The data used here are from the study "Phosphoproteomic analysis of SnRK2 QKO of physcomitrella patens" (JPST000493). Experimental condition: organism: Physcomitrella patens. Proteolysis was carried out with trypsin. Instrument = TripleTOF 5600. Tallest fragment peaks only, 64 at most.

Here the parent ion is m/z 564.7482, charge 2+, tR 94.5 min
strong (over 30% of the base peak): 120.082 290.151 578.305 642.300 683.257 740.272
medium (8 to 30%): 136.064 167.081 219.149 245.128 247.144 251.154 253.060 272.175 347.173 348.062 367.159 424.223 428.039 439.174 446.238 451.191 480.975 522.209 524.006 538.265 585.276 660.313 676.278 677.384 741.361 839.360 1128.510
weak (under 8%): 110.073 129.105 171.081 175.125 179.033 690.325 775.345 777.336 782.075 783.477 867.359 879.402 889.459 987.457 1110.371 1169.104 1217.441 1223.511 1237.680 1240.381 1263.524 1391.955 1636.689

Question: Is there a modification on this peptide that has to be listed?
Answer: Yes. Reportable: oxidation on M7 and phosphorylation on S8.

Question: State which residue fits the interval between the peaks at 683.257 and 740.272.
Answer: Gap of 57.015 observed, consistent with residue mass 57.021 for glycine (G).

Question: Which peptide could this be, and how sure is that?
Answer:
  AAFVGPM(+15.99)S(+79.97)PR: 99%

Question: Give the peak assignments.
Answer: 120.08 [imm F]; 219.15 [FV-CO internal]; 247.14 [FV internal]; 272.18 [y2]; 290.15 [b3]; 439.17 [y3]; 446.24 [b5]; 522.21 [y4-CH4SO]; 585.28 [y5-H3PO4]; 642.30 [y6-H3PO4]; 676.28 [y6-CH4SO]; 683.26 [y5]; 690.33 [b7]; 740.27 [y6]; 741.36 [y7-H3PO4]; 775.35 [y7-CH4SO]; 839.36 [y7]